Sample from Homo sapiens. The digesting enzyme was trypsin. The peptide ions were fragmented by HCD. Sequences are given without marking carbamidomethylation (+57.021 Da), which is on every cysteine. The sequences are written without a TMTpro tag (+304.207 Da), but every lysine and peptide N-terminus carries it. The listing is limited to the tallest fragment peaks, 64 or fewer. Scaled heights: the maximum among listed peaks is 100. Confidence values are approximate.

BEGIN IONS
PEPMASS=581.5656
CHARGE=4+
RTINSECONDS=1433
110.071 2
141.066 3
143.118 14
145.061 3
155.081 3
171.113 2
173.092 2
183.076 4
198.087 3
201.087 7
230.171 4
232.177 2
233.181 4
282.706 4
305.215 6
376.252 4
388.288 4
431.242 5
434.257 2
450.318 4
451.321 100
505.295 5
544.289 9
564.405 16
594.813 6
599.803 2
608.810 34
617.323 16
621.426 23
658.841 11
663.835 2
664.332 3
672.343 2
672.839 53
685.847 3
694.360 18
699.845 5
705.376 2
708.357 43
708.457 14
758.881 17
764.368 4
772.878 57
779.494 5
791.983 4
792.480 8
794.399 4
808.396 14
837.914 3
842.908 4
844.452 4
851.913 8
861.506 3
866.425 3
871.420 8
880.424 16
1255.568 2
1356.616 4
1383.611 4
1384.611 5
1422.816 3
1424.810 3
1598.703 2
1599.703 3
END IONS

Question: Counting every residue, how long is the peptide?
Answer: 16 residues.

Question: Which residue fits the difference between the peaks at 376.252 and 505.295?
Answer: Measured gap 129.043 versus residue mass 129.043: a match to glutamate (E).

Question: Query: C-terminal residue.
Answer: Lysine, K.

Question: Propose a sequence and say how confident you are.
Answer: AEAERPEEQAEASGLK (confidence 0.99)

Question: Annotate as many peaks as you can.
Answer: int. GL-CO (143.118), int. SG (145.061), int. GL (171.113), int. EA-CO (173.092), int. EA-H2O (183.076), int. EA (201.087), y2++ (282.706), whole tag (305.215), b1 (376.252), b5++ (431.242), y1 (451.321), b2 (505.295), b7++ (544.289), y2 (564.405), b8-H2O++ (599.803), b8++ (608.810), y3 (621.426), b9-H2O++ (663.835), b9-NH3++ (664.332), b9++ (672.839), b10-NH3++ (699.845), b4 (705.376), b10++ (708.357), y4 (708.457), b11-NH3++ (764.368), b11++ (772.878), y5 (779.494), b12++ (808.396), b13-H2O++ (842.908), b5-NH3 (844.452), b13++ (851.913), b14-H2O++ (871.420), b14++ (880.424)